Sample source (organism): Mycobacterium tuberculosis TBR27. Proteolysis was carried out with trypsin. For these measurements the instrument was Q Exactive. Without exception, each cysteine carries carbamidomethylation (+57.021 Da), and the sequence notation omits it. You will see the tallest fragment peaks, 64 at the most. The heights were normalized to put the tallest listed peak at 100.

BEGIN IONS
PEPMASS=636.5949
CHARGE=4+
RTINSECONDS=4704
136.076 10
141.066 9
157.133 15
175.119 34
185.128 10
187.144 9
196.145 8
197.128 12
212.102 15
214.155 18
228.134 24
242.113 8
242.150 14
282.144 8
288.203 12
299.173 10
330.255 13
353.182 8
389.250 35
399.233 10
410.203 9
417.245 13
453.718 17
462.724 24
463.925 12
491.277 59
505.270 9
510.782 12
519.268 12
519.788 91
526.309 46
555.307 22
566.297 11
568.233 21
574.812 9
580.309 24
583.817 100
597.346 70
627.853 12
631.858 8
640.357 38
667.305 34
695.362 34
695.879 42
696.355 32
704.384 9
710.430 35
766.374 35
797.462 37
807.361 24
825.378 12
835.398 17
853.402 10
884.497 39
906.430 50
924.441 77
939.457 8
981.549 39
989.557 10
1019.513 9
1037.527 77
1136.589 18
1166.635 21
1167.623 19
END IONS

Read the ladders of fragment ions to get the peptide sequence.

For precursor m/z 636.5949 and charge 4+: neutral mass 2542.350 Da.

The y ions, taken from the C-terminus, build up from water plus a proton (19.018):
y1 175.119: +156.101 = R
y2 288.203: +113.084 = L/I
y3 389.250: +101.047 = T
y4 526.309: +137.059 = H
y5 597.346: +71.037 = A
y6 710.430: +113.084 = L/I
y7 797.462: +87.032 = S
y8 884.497: +87.035 = S
y9 981.549: +97.052 = P
y 1166.635: +185.086 = maybe A + N, or G + Q; order not shown
What is left from the last y ion to MH+: 1376.72 = residues left unassigned

We read the b series from the N-terminus, starting from a proton (1.007):
b 568.233: +567.226 = residues left unassigned
b 667.305: +99.072 = V
b 766.374: +99.069 = V
b 853.402: +87.028 = S
b 924.441: +71.039 = A
b 1037.527: +113.086 = L/I
b 1136.589: +99.062 = V

Between the cleavages of b 1136.589 and y 1166.635, by the precursor mass: 241.14 = maybe L/I + Q; order not shown

That gives {567.226}VVSALV{241.14}{185.086}PSSLAHTLR; these steps do not settle the rest. I and L are not distinguished.

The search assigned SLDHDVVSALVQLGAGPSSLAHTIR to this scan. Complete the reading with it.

The gap of 567.226 is SLDHD, calculated 567.229.
The gap of 241.14 is QL, calculated 241.143.
The gap of 185.086 is GAG, calculated 185.080.
Whole peptide: calculated 2542.350 Da, measured 2542.350.

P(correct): 99%
What each peak is: y1 at 175.12, y2 at 288.20, y3 at 389.25, y4 at 526.31, y5 at 597.35, y5^2 at 299.17, y6 at 710.43, y7 at 797.46, y7^2 at 399.23, y8 at 884.50, y9 at 981.55, y9^2 at 491.28, y10^2 at 519.79, y11^2 at 555.31, y12 at 1166.64, y12^2 at 583.82, y13^2 at 640.36, y14^2 at 704.38, b5 at 568.23, b6 at 667.31, b7 at 766.37, b8 at 853.40, b9 at 924.44, b9^2 at 462.72, b10 at 1037.53, b10^2 at 519.27, b11 at 1136.59, y10-H2O^2 at 510.78, y12-H2O^2 at 574.81, y14-NH3^2 at 695.88, b8-H2O at 835.40, b9-H2O at 906.43, b9-H2O^2 at 453.72, b10-H2O at 1019.51, AL-CO internal at 157.13, AL internal at 185.13, QL-CO internal at 214.16, VQ internal at 228.13, GPS internal at 242.11, QL internal at 242.15, y12 isotope at 1167.62